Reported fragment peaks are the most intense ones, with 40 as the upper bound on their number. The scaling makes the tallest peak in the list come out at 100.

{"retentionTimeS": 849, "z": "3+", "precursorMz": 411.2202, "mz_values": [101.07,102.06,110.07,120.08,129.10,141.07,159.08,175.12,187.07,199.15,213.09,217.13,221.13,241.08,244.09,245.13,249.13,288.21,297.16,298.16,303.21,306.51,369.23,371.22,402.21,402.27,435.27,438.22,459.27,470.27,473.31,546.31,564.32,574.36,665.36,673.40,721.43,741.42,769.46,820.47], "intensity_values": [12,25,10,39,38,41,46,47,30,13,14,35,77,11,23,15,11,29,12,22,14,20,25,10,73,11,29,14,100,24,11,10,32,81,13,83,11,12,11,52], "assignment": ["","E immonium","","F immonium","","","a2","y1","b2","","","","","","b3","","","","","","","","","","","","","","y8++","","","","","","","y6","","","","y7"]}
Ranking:
#1 GEGAPFGAEIKR (0.99)
Modified residues: none
Precursor error: +2.5 ppm
Cleavages seen: 6 of 11
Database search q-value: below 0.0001
Protein match: Beta-Ala-Xaa dipeptidase (DEACI_3320, A0A8S0X0K9)
Species: Acididesulfobacillus acetoxydans
Measured neutral mass: 1230.639 Da
Probable second peptide in the scan: VLDHSLVTPPR/3 at m/z 411.90, with y3 = 369.23, y4 = 470.27, b6 = 665.36, y7 = 769.46

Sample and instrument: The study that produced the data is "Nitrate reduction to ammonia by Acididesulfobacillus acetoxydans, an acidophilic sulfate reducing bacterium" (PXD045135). Derived from Acididesulfobacillus acetoxydans. Conditions of this sample: strain: DSM 29876; material: cells; medium: anoxic basal medium with glycerol and yeast extract; time: mid-exponential phase; treatment: nitrate as electron acceptor (20 mM nitrate). The protease used was trypsin. Recorded with HCD fragmentation (instrument: Orbitrap Exploris 480).